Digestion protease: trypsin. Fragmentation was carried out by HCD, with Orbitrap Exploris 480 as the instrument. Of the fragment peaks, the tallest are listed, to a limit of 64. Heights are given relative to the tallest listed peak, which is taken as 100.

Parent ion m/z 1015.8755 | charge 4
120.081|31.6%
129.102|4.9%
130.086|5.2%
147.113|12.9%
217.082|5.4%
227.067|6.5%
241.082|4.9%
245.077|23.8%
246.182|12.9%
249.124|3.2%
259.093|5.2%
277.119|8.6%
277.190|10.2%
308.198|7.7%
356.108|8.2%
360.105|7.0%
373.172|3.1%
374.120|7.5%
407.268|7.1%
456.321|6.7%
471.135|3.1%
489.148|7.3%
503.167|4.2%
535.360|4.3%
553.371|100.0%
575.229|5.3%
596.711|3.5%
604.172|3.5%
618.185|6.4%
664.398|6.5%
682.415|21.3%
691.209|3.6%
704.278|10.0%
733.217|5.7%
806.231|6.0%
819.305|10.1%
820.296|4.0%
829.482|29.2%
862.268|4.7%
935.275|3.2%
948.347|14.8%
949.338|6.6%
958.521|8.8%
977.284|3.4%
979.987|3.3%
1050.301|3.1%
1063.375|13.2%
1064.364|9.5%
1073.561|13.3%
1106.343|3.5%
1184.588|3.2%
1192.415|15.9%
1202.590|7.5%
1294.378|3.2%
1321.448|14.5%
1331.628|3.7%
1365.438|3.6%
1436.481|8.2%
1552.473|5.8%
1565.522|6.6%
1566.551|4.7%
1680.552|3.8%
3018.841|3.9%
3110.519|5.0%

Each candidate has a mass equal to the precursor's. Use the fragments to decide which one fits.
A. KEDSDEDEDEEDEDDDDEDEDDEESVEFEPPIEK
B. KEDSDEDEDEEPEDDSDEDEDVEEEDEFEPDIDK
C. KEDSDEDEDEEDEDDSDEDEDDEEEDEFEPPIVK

C fits best.

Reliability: firm
Ions assigned: 120.08 (F immonium), 129.10 (y1-H2O), 130.09 (y1-NH3), 147.11 (y1), 217.08 (internal-ED-CO), 227.07 (internal-ED-H2O), 241.08 (internal-EE-H2O), 245.08 (internal-ED), 246.18 (y2), 249.12 (internal-EF-CO), 259.09 (internal-EE), 277.12 (internal-EF), 277.19 (y5(2+)), 308.20 (internal-PPI), 356.11 (internal-EDE-H2O), 360.11 (internal-DED), 373.17 (b3), 374.12 (internal-EDE), 407.27 (internal-PPIV), 456.32 (y4), 489.15 (internal-DEDE), 553.37 (y5), 575.23 (b5), 596.71 (b10(2+)), 664.40 (y6-H2O), 682.42 (y6), 704.28 (b6), 819.31 (b7), 829.48 (y7), 948.35 (b8), 958.52 (y8), 1063.38 (b9), 1073.56 (y9), 1184.59 (y10-H2O), 1192.42 (b10), 1202.59 (y10), 1321.45 (b11), 1331.63 (y11), 1365.44 (b23(2+)), 1436.48 (b12), 1565.52 (b13), 1680.55 (b14)